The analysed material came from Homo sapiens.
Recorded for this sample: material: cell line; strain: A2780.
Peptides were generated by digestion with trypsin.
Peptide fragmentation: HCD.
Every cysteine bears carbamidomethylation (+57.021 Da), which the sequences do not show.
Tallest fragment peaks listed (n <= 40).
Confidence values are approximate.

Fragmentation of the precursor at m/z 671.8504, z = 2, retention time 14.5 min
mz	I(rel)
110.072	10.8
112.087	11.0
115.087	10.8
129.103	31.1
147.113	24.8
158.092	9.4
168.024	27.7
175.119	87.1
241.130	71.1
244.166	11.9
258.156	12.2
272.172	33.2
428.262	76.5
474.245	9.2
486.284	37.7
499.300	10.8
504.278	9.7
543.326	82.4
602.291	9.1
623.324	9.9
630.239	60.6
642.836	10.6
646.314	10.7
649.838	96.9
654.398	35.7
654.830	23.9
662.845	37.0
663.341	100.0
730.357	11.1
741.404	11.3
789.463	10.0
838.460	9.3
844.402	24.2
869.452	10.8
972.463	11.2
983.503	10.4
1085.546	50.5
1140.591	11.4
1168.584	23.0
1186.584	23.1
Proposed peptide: TRLQNQQNGQR
Estimated probability: 99%
Mods: none
Precursor error: +0.1 ppm
Explained intensity: 44%
Backbone bonds with an ion: 8 of 10
Species: Homo sapiens
Order not shown by the fragments: T1-R2, G9-Q10
Peak annotations:
mz,ion
112.09,imm. R-NH3
158.09,y(1)-NH3+
175.12,y(1)+
241.13,b(2)-NH3+
258.16,b(2)+
474.25,y(4)+
499.30,b(4)+
662.85,precursor-H2O++
663.34,precursor-NH3++
730.36,y(6)+
741.40,b(6)+
844.40,y(7)+
869.45,b(7)+
972.46,y(8)+
983.50,b(8)+
1085.55,y(9)+
1140.59,a(10)+
1168.58,b(10)+